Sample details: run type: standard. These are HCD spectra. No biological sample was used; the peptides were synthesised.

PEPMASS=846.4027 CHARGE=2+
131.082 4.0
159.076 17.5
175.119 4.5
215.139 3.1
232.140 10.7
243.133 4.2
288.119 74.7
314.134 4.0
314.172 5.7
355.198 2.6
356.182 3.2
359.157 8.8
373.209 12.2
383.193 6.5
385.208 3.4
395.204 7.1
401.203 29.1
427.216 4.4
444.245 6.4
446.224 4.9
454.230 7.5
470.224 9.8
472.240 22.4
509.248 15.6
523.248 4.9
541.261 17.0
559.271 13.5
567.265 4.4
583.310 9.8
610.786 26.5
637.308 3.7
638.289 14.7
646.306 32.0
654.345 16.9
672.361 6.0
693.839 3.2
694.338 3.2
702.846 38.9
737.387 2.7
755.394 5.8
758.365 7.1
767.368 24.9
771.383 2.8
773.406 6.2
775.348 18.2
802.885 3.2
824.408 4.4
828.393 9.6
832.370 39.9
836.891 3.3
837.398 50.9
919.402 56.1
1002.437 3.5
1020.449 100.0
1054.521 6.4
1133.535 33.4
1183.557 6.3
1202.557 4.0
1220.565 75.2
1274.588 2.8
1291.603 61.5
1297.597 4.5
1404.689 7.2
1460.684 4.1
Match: SAEIASLTSGHENYGR (very strong, 99%)
Formula: C70H110N22O27 | Mass error: -0.1 ppm | Share of listed intensity explained: 92% | Order not fixed by the main ion series: none
Identified fragments: 131.082 (a2), 159.076 (b2), 175.119 (y1), 215.139 (internal-LT), 232.140 (y2), 243.133 (internal-EI), 288.119 (b3), 314.172 (internal-AEI), 373.209 (a4), 383.193 (b4-H2O), 385.208 (internal-AEIA), 395.204 (y3), 401.203 (b4), 444.245 (a5), 454.230 (b5-H2O), 472.240 (b5), 509.248 (y4), 541.261 (b6-H2O), 559.271 (b6), 567.265 (y10 2+), 610.786 (y11 2+), 638.289 (y5), 646.306 (y12 2+), 654.345 (b7-H2O), 672.361 (b7), 693.839 (y13-H2O 2+), 694.338 (y13-NH3 2+), 702.846 (y13 2+), 755.394 (b8-H2O), 758.365 (y14-H2O 2+), 767.368 (y14 2+), 773.406 (b8), 775.348 (y6), 802.885 (y15 2+), 832.370 (y7), 837.398 (parent-H2O 2+), 919.402 (y8), 1002.437 (y9-H2O), 1020.449 (y9), 1054.521 (b11), 1133.535 (y10), 1183.557 (b12), 1202.557 (y11-H2O), 1220.565 (y11), 1291.603 (y12), 1297.597 (b13), 1404.689 (y13)